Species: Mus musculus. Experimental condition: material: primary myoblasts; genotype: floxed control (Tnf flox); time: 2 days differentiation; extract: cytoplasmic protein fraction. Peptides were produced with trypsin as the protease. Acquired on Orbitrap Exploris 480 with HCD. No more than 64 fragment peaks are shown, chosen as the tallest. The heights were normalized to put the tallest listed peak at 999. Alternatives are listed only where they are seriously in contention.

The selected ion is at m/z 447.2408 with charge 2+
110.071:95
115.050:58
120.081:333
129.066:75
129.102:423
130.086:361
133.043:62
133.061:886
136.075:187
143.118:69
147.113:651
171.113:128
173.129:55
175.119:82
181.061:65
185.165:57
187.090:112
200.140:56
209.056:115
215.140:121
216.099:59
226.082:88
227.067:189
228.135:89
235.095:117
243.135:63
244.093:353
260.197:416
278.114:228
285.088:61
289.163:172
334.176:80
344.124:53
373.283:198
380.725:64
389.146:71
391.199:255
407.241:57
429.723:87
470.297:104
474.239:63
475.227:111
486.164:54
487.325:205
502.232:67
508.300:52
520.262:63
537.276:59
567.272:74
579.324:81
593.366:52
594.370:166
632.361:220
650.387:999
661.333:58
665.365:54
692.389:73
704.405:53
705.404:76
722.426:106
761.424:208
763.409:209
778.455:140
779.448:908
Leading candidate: DQYNLLK
Confidence: secure
Error: +1.8 ppm; Bonds covered: 6 of 6; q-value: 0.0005; Protein's organism: Mus musculus; Neutral mass: 892.467 Da; Order taken from the database: none
Ions assigned:
650.387  y5
147.113  y1
129.102  y1-H2O
260.197  y2
130.086  y1-NH3
244.093  b2
391.199  int. YNL
761.424  y6-NH3
487.325  y4
373.283  y3
227.067  b2-NH3
136.075  Y immonium
778.455  y6
470.297  y4-NH3
226.082  b2-H2O
389.146  b3-H2O
216.099  a2